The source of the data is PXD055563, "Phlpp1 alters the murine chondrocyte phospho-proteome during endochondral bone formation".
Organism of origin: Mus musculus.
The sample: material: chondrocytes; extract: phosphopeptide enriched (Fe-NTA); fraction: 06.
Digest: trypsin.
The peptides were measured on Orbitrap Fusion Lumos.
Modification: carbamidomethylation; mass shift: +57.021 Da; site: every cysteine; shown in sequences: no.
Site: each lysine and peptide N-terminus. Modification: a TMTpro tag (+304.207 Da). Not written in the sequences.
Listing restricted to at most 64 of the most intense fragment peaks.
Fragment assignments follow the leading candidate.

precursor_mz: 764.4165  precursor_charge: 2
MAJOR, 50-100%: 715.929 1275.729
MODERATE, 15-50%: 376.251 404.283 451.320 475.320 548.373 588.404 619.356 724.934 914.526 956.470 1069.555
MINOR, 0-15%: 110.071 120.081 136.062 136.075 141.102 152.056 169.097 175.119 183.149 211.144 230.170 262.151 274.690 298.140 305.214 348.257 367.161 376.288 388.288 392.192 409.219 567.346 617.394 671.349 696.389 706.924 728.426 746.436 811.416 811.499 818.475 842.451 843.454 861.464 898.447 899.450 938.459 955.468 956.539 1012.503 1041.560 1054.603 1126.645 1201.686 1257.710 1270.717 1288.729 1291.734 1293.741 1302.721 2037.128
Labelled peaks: 175.119 y1 +R | 262.151 y2 +S | 409.219 y3 +F | 619.356 y5 +PI | 376.251 b1 +A | 475.320 b2 +V | 588.404 b3 +L | 392.192 y3-17 | 842.451 y8-98 | 1054.603 y10-98 | 811.499 b6-98 | 348.257 a1 | 120.081 imm. F | 305.214 cleaved tag
Proposed peptides:
1) AVLPGS[Phospho]PIFSR [99%]
Calculated monoisotopic mass: 1526.8183 Da
Mass error: +0.1 ppm
Matched intensity: 24%
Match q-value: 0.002